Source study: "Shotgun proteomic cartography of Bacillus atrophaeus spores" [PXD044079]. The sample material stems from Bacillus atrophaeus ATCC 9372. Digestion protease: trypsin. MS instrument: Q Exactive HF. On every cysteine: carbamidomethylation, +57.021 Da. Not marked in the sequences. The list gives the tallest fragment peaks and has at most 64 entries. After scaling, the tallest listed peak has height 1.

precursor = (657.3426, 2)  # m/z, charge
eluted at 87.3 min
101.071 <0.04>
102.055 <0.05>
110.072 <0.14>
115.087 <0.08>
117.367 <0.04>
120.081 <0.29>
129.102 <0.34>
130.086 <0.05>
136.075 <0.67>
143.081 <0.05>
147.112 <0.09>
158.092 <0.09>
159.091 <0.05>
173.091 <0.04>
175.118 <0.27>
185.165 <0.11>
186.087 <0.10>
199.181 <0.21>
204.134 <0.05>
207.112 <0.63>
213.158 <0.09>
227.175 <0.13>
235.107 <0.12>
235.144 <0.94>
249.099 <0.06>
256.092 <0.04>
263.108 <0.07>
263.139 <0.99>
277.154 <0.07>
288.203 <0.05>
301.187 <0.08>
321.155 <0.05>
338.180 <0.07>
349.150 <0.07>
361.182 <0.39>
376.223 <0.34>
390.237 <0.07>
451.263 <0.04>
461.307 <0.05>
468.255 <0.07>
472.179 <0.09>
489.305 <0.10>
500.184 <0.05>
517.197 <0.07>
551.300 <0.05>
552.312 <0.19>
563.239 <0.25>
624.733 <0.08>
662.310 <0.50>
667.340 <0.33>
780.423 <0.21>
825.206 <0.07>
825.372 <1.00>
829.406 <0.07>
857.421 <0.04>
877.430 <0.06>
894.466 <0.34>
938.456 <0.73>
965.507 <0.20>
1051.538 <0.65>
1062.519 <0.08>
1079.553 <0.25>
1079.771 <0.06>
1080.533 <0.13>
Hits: {"YVILYVSDGER": "confident"}
Modifications: none; Molecular formula: C60H92N14O19; Precursor error: +3.3 ppm; Share of listed intensity explained: 60%; Cleavages seen: 7 of 10; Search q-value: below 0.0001; Species: Bacillus atrophaeus; Neutral mass: 1312.671 Da; Stretches of unproven order: Y1-V2, S7-D8, G9-E10
Labelled peaks: 175.118 is y1 +R | 361.182 is y3 +GE | 563.239 is y5 +SD | 662.310 is y6 +V | 825.372 is y7 +Y | 938.456 is y8 +L | 1051.538 is y9 +I | 263.139 is b2 +YV | 376.223 is b3 +I | 489.305 is b4 +L | 158.092 is y1-NH3 | 235.144 is a2 | 185.165 is internal VI-CO | 199.181 is internal IL-CO | 213.158 is internal VI | 227.175 is internal IL | 277.154 is internal LY | 390.237 is internal ILY | 102.055 is Imm-E | 136.075 is Imm-Y